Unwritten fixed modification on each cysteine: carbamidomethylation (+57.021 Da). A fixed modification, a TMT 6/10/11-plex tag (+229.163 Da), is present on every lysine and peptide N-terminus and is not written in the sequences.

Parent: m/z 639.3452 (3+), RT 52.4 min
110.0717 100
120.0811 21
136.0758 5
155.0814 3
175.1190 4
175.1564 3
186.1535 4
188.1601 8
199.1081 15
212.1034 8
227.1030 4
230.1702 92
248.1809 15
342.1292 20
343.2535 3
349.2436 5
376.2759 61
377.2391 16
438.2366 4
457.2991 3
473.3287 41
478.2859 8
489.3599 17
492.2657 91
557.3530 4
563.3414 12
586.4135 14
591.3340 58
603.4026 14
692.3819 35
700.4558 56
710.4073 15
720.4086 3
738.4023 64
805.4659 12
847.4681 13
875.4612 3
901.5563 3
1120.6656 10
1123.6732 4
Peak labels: y1 (376.2759) | y2 (489.3599) | y3 (603.4026) | y4 (700.4558) | b1 (377.2391) | b2 (492.2657) | b3 (591.3340) | b4 (738.4023) | b5 (875.4612) | b5^2 (438.2366) | a1 (349.2436) | a3 (563.3414) | a4 (710.4073) | a5 (847.4681) | int PE-CO (199.1081) | int PN (212.1034) | int PE (227.1030) | int PED (342.1292) | immonium H (110.0717) | immonium F (120.0811) | tag ion (230.1702)
Assignment: FDVFHPEDPNIK
Posterior probability: 0.99
Could also be: -
Modifications: only the fixed ones | Elemental formula: C84[13C]8H136N18[15N]2O24 | Theoretical neutral mass: 1915.0245 Da | Mass error: -5.6 ppm | Bonds covered: 9 of 11 | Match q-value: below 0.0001 | From protein: Prostate-associated microseminoprotein (msmbl, A0AB13A7F1) | Residues whose order the peaks leave open: P6-D8

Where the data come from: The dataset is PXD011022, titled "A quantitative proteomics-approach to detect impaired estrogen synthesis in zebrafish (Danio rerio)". The sample derives from Danio rerio. Recorded for this sample: material: testis; time: 21 days exposure. The protease used was trypsin. Analysis was carried out on Q Exactive.